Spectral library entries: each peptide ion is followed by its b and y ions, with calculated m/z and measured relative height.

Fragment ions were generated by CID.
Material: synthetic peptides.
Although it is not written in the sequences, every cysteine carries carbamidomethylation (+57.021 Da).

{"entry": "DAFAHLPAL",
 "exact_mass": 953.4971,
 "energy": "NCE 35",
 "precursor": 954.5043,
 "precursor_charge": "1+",
 "ions": {"300.192": [1, "y3"], "334.140": [1, "b3"], "405.177": [1, "b4"], "413.276": [1, "y4"], "542.236": [15, "b5"], "550.335": [2, "y5"], "621.372": [1, "y6"], "655.320": [100, "b6"], "752.373": [1, "b7"], "768.440": [1, "y7"], "823.410": [6, "b8"], "839.477": [2, "y8"]}}

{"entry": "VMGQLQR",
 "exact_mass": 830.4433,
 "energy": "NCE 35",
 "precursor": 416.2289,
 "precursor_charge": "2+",
 "ions": {"175.119": [6, "y1"], "231.116": [24, "b2"], "288.138": [1, "b3"], "301.174": [1, "y5++"], "303.178": [5, "y2"], "366.695": [12, "y6++"], "529.280": [3, "b5"], "544.320": [2, "y4"], "601.342": [100, "y5"], "657.339": [4, "b6"], "732.382": [6, "y6"]}}

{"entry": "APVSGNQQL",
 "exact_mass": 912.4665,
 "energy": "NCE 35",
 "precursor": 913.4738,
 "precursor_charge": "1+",
 "ions": {"260.160": [2, "y2"], "268.166": [2, "b3"], "355.198": [2, "b4"], "388.219": [8, "y3"], "412.219": [3, "b5"], "502.262": [8, "y4"], "526.262": [30, "b6"], "559.283": [10, "y5"], "646.315": [99, "y6"], "654.321": [84, "b7"], "745.384": [21, "y7"], "782.379": [100, "b8"], "842.437": [32, "y8"]}}

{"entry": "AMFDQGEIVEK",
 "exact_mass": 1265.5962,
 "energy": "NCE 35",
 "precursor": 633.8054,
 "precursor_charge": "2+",
 "ions": {"203.085": [8, "b2"], "276.155": [8, "y2"], "309.179": [1, "y5++"], "350.153": [6, "b3"], "375.224": [18, "y3"], "401.719": [3, "y7++"], "459.232": [1, "y8++"], "465.180": [8, "b4"], "488.308": [15, "y4"], "532.767": [100, "y9++"], "593.239": [12, "b5"], "598.287": [8, "y10++"], "617.350": [7, "y5"], "650.260": [1, "b6"], "674.372": [41, "y6"], "779.303": [6, "b7"], "802.430": [22, "y7"], "892.387": [12, "b8"], "917.457": [38, "y8"], "991.455": [11, "b9"], "1064.526": [53, "y9"], "1120.498": [8, "b10"], "1195.566": [1, "y10"]}}

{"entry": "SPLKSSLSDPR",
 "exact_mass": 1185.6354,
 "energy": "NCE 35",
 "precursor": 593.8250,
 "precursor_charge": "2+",
 "ions": {"175.119": [3, "y1"], "185.092": [1, "b2"], "257.155": [1, "b5++"], "272.172": [81, "y2"], "294.161": [1, "y5++"], "298.176": [1, "b3"], "357.213": [1, "b7++"], "381.193": [1, "y7++"], "387.199": [1, "y3"], "400.729": [1, "b8++"], "426.271": [2, "b4"], "445.241": [1, "y8++"], "474.231": [1, "y4"], "513.303": [1, "b5"], "550.309": [1, "y10++"], "587.315": [1, "y5"], "600.335": [1, "b6"], "674.347": [1, "y6"], "713.419": [2, "b7"], "761.379": [7, "y7"], "800.451": [1, "b8"], "889.474": [2, "y8"], "915.478": [100, "b9"], "1002.558": [1, "y9"], "1012.531": [2, "b10"]}}

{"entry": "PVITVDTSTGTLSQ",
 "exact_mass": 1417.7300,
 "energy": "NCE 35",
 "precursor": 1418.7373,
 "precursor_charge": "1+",
 "ions": {"411.260": [2, "b4"], "448.240": [2, "y4"], "505.262": [4, "y5"], "510.329": [8, "b5"], "606.309": [9, "y6"], "625.356": [26, "b6"], "693.341": [10, "y7"], "726.403": [22, "b7"], "794.389": [36, "y8"], "813.435": [15, "b8"], "909.416": [43, "y9"], "914.483": [16, "b9"], "971.504": [35, "b10"], "1008.484": [11, "y10"], "1072.552": [49, "b11"], "1109.532": [25, "y11"], "1185.636": [72, "b12"], "1222.616": [10, "y12"], "1272.668": [100, "b13"], "1321.685": [1, "y13"]}}

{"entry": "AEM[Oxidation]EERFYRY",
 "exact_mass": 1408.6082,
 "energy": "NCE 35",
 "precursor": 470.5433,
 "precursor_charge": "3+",
 "ions": {"182.081": [21, "y1"], "201.087": [10, "b2"], "251.126": [1, "y3++"], "338.182": [1, "y2"], "348.122": [1, "b3"], "381.658": [3, "b6++"], "402.711": [5, "y5++"], "455.192": [2, "b7++"], "477.165": [1, "b4"], "501.246": [1, "y3"], "531.754": [8, "y7++"], "605.271": [100, "y8++"], "606.208": [10, "b5"], "614.774": [2, "b9++"], "648.314": [2, "y4"], "669.793": [16, "y9++"], "762.309": [1, "b6"], "804.415": [1, "y5"], "909.377": [1, "b7"]}}